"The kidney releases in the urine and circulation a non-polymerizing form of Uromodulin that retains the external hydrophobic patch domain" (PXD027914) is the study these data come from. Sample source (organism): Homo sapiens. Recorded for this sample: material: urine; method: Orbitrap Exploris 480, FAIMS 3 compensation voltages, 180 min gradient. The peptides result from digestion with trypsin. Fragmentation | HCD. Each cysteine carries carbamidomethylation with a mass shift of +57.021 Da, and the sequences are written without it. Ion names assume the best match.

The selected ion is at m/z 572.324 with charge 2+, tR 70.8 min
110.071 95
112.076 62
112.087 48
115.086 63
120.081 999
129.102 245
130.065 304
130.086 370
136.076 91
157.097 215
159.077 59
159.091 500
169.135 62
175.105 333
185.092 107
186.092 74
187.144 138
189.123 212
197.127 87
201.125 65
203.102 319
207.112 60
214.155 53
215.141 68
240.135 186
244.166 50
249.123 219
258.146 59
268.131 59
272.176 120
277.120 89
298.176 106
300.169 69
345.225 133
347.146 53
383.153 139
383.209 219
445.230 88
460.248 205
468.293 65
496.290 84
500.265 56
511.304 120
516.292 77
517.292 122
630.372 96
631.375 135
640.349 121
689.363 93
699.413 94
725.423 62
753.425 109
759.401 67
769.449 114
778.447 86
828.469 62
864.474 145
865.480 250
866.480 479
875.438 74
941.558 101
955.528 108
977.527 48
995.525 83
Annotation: {"immonium W": 159.09, "a2": 175.11, "b2-H2O": 185.09, "y2": 189.12, "b2": 203.10, "b3-H2O": 298.18, "PVW internal": 383.21, "b4": 445.23, "PVWL internal": 496.29, "KPVW internal": 511.30, "y6": 699.41, "b7": 769.45, "y7": 828.47, "y8": 941.56, "b8": 955.53}
Peptide matches:
- TTIEKPVWLG (prob. 0.99)
Modified residues: none
Bond coverage: 5 of 9
Measured neutral mass: 1142.633 Da